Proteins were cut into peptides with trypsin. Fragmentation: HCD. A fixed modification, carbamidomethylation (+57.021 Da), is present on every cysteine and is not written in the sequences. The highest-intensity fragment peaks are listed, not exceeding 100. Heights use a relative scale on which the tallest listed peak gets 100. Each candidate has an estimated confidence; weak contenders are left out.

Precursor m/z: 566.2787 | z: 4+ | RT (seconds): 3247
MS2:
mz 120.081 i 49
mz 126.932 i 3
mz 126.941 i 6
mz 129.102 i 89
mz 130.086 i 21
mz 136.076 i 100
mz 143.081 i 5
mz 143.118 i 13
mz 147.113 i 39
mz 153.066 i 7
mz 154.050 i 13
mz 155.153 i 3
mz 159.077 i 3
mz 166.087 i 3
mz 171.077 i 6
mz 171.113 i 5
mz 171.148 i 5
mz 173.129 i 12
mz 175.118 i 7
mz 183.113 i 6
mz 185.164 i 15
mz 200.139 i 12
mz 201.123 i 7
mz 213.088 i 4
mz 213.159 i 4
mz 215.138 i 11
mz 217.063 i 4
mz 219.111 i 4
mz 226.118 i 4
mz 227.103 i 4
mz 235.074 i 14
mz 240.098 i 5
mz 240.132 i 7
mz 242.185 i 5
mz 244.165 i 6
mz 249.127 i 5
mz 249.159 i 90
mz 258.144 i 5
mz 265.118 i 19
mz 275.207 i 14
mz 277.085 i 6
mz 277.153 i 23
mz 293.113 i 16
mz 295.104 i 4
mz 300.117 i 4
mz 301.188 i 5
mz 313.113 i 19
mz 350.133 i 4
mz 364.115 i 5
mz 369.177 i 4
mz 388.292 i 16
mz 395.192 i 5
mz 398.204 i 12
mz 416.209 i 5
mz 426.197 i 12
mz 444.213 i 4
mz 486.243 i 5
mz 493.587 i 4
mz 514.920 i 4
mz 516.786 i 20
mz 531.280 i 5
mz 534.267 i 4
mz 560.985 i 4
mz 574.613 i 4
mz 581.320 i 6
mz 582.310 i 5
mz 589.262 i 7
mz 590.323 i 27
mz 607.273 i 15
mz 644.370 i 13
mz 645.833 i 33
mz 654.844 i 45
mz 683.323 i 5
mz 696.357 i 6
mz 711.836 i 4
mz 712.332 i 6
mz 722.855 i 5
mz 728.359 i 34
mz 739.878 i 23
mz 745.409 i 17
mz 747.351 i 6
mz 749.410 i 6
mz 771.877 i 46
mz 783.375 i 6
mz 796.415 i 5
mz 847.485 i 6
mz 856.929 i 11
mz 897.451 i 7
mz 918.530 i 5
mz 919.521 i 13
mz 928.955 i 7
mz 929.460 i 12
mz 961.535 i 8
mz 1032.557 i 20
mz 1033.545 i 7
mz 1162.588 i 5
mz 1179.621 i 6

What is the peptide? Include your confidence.
LYEGSGLSMEFSNSEKDLKK [confident, 99%]

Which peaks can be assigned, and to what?
147.11 is y1; 275.21 is y2; 388.29 is y3; 847.49 is y7; 961.54 is y8; 728.36 is y12++; 771.88 is y13++; 514.92 is y13+++; 856.93 is y15++; 928.96 is y17++; 277.15 is b2; 607.27 is b6; 129.10 is y1-H2O; 130.09 is y1-NH3; 589.26 is b6-H2O; 249.16 is a2; 240.13 is internal-SGL-H2O; 258.14 is internal-SGL; 350.13 is internal-YEG; 120.08 is immonium F; 136.08 is immonium Y; 929.46 is y17++ 13C

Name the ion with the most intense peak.
The ion at m/z 136.076 is immonium Y, corresponding to the immonium ion of tyrosine.